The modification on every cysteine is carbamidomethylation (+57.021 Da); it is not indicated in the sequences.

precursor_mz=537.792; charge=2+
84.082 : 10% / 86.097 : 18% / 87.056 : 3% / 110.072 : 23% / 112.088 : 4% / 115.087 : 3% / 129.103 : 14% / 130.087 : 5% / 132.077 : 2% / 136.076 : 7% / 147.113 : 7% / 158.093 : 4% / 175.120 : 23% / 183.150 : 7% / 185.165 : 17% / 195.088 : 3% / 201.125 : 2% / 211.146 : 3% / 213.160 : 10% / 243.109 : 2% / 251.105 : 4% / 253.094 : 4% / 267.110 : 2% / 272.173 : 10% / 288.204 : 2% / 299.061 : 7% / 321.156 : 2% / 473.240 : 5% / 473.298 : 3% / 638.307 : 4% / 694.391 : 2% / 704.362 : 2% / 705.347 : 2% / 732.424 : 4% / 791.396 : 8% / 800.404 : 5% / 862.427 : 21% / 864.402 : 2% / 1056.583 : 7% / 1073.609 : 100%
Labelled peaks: 175.120 -> y1 +R | 272.173 -> y2 +P | 704.362 -> y6 | 791.396 -> y7 +S | 862.427 -> y8 +A | 213.160 -> b2 +VL | 158.093 -> y1-NH3 | 185.165 -> a2 | 86.097 -> immonium L/I | 112.088 -> immonium R-NH3
Peptide candidates: {"VLASTTTEPR": 0.99}
Modifications: none
Molecular formula: C45H79N13O17
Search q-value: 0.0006
From protein: L-lactate dehydrogenase (Cytochrome) (lldD2, A0ABY3ZDM5)
Residues: 58-67
Residues the ladder does not order: V1-L2, T5-E8

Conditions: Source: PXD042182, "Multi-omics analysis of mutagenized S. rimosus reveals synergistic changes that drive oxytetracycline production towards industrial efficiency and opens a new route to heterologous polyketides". The biological source of the sample is Streptomyces rimosus subsp. rimosus. Experimental condition: material: cells. The proteins had been digested by trypsin. What were the spectra measured on? Q Exactive HF. Fragment m/z values are singly charged equivalents where a charge could be assigned, and as recorded otherwise.